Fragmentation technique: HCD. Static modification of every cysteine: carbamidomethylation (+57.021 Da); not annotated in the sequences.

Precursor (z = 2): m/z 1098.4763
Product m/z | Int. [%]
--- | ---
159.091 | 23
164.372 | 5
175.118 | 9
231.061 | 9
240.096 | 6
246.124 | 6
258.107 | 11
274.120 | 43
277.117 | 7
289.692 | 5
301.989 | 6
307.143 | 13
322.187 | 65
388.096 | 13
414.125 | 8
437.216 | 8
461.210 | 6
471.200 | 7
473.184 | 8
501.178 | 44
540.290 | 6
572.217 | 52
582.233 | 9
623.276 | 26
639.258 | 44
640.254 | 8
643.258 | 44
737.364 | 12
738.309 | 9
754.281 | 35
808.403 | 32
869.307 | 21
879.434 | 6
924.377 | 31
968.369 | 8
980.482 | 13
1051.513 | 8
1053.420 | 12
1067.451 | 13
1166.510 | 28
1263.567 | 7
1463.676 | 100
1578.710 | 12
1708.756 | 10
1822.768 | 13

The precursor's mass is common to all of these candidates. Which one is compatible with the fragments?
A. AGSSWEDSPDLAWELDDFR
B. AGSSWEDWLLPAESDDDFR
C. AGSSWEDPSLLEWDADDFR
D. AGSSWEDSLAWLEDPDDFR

C
b and y ions matched in the spectrum: 5 for A, 5 for B, 10 for C and 6 for D.

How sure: 99%
Ions assigned: imm. W 159.091; y1 175.118; y2 322.187; y3 437.216; b5-18 471.200; y5 623.276; y6 738.309; y7 924.377; y8 1053.420; y9 1166.510; y12 1463.676; y13 1578.710